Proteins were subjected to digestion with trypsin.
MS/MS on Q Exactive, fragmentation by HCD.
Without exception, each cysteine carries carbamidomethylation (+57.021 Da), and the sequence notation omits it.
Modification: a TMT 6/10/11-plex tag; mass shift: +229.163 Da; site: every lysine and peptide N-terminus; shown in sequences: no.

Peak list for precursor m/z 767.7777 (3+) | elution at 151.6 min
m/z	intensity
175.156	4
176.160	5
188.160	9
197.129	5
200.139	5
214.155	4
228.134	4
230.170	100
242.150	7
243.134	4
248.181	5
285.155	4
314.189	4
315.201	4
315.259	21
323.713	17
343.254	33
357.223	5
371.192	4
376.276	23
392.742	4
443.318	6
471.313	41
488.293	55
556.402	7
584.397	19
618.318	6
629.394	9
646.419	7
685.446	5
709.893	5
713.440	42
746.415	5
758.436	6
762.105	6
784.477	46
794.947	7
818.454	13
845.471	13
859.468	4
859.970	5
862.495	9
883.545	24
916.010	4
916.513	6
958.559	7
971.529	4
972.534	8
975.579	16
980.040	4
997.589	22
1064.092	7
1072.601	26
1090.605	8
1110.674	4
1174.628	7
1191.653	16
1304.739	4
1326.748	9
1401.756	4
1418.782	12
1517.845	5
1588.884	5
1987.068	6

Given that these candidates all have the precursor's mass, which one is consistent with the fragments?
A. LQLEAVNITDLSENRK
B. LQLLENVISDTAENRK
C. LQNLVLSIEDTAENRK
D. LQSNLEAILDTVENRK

It is A, LQLEAVNITDLSENRK.

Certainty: very strong
Matched peaks:
mz,ion
200.139,internal NI-CO
214.155,internal QL-CO
228.134,internal NI
230.170,tag ion
242.150,internal QL
243.134,internal LE
285.155,internal AVN
315.201,y3-NH3(2+)
315.259,a1
323.713,y3(2+)
343.254,b1
371.192,internal QLE
376.276,y1
443.318,a2
471.313,b2
488.293,y6(2+)
556.402,a3
584.397,b3
629.394,y3-NH3
646.419,y3
685.446,a4
709.893,y10(2+)
713.440,b4
758.436,y4-NH3
762.105,p-NH3(3+)
784.477,b5
794.947,y12(2+)
845.471,y5-NH3
859.468,y13(2+)
859.970,y13(2+) isotope
862.495,y5
883.545,b6
916.010,y14(2+)
916.513,y14(2+) isotope
958.559,y6-NH3
971.529,y15-NH3(2+)
975.579,y6
980.040,y15(2+)
997.589,b7
1072.601,y7-H2O
1090.605,y7
1110.674,b8
1174.628,y8-NH3
1191.653,y8
1304.739,y9
1326.748,b10
1401.756,y10-NH3
1418.782,y10
1517.845,y11
1588.884,y12